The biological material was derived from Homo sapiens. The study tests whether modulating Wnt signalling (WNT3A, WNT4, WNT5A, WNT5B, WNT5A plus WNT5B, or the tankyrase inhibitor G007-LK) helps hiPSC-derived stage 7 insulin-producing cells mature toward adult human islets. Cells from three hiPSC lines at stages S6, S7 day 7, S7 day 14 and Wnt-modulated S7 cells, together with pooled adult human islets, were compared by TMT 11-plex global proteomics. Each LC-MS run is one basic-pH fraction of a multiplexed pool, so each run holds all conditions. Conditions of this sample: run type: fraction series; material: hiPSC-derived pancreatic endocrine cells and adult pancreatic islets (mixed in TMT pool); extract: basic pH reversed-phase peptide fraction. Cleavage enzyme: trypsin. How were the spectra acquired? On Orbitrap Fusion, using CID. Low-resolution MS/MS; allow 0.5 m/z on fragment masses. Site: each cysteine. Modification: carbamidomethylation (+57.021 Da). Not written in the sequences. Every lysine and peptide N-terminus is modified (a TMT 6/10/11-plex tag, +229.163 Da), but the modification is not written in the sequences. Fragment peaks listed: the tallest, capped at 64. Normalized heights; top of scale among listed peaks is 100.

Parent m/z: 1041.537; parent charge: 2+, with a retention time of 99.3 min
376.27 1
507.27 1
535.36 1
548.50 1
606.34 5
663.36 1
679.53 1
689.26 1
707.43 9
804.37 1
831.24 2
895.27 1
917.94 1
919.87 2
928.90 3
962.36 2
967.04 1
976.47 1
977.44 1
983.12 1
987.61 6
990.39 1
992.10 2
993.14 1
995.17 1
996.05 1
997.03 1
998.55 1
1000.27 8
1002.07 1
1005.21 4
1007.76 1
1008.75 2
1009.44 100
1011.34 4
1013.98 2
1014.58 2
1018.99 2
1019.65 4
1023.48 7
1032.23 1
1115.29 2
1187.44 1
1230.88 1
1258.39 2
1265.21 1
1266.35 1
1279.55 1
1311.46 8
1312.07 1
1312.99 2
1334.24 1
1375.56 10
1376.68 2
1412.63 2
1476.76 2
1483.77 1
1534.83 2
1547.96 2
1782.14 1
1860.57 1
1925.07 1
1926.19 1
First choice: ASFATPYGYAM[Oxidation]ETAK
Certainty: fairly high
Runners-up: none
Molecular formula: C89[13C]8H146N18[15N]2O28S
Monoisotopic mass: 2081.0545 Da
Backbone bonds with an ion: 2 of 14
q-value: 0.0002
Species: Homo sapiens
Measured neutral mass: 2081.059 Da
Fragment ions:
m/z 1375.56: y10+
m/z 707.43: b5+
m/z 606.34: b4+
m/z 1376.68: y10+ isotope